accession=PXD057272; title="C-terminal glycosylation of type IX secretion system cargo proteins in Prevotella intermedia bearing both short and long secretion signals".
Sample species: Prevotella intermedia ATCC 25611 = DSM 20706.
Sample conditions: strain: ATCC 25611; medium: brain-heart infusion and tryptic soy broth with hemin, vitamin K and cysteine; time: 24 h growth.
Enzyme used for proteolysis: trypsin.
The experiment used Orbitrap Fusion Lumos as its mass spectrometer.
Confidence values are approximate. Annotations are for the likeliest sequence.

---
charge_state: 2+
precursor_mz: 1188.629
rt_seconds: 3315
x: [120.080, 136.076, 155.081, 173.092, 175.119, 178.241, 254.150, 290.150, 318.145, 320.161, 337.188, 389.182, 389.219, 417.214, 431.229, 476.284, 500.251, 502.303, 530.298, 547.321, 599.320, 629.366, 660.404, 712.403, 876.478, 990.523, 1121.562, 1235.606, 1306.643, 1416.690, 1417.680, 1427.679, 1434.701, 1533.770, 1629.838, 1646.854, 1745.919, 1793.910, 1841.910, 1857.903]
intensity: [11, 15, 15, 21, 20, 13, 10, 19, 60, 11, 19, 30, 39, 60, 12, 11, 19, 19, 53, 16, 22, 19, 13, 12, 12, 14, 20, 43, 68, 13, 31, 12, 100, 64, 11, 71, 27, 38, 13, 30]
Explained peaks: immonium Y = 136.076 | PG internal = 155.081 | y1 = 175.119 | PGY internal = 318.145 | GYV internal = 320.161 | PGYV internal = 417.214 | LPGY internal = 431.229 | y4 = 476.284 | y5-NH3 = 530.298 | y5 = 547.321 | PGYVLV internal = 629.366 | y6 = 660.404 | b7-H2O = 712.403 | y8 = 876.478 | y9 = 990.523 | y10 = 1121.562 | y11 = 1235.606 | y12 = 1306.643 | y13-H2O = 1416.690 | y13-NH3 = 1417.680 | y13 = 1434.701 | y14 = 1533.770 | y15-NH3 = 1629.838 | y15 = 1646.854 | y16 = 1745.919
Proposed peptide: LSLPGYVLVQANMNSEIASTLR [99%]
Mods: none; Theoretical neutral mass: 2375.2519 Da; Matched intensity: 71%; Cleavages seen: 13 of 21; Protein: Transcription termination/antitermination protein NusG (nusG, A0A0H5B8A8); Location: 63-84; Protein's organism: Prevotella intermedia; Precursor neutral mass: 2375.243 Da